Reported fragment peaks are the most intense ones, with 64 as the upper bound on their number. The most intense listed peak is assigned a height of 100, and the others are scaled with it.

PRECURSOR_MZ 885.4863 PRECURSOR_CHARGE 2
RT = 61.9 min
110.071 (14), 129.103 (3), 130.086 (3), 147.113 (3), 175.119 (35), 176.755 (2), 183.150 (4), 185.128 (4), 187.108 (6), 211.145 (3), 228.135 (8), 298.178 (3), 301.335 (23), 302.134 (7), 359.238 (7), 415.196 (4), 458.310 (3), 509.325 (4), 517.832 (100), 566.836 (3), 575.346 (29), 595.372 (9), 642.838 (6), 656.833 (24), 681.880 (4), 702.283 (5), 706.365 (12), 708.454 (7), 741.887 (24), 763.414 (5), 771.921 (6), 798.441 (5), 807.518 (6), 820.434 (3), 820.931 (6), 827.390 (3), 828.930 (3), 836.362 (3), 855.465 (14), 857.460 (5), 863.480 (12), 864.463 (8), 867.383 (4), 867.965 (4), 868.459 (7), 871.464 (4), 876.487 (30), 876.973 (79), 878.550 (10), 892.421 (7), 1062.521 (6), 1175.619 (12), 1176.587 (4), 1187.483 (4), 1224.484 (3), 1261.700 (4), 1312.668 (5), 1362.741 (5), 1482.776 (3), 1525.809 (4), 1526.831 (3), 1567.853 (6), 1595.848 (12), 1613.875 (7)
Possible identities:
1) INYTEDRAVLHVALR	99%
Mods: none
Chemical formula: C78H128N24O23
Monoisotopic mass: 1768.9584 Da
Error: -0.2 ppm
Matched intensity: 76%
From protein: Glucose-6-phosphate isomerase (Gpi1, B2RXT5)
Neutral mass: 1768.958 Da
Order taken from the database: Y3-E5
Ion assignments:
imm H 110.07
y1+ 175.12
int(AL) 185.13
b2+ 228.14
y3+ 359.24
y4+ 458.31
y9-NH3++ 509.33
y9++ 517.83
y10-NH3++ 566.84
y10++ 575.35
y5+ 595.37
b11++ 656.83
y12-NH3++ 681.88
b12++ 706.37
y6+ 708.45
b13++ 741.89
y13-NH3++ 763.41
y13++ 771.92
b14++ 798.44
y7+ 807.52
y14-NH3++ 820.43
y14-NH3++ M+1 820.93
y14++ 828.93
prec-H2O++ 876.49
prec-NH3++ 876.97
y8+ 878.55
b7+ 892.42
b9+ 1062.52
b10+ 1175.62
y11-NH3+ 1261.70
b11+ 1312.67
y12-NH3+ 1362.74
b13+ 1482.78
y13-NH3+ 1525.81
a14+ 1567.85
b14+ 1595.85

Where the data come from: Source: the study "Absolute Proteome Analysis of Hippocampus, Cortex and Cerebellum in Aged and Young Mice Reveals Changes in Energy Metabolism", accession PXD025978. Taxon: Mus musculus. Digestion enzyme: trypsin. The fragmentation method was HCD, and the measurements were made on Q Exactive HF.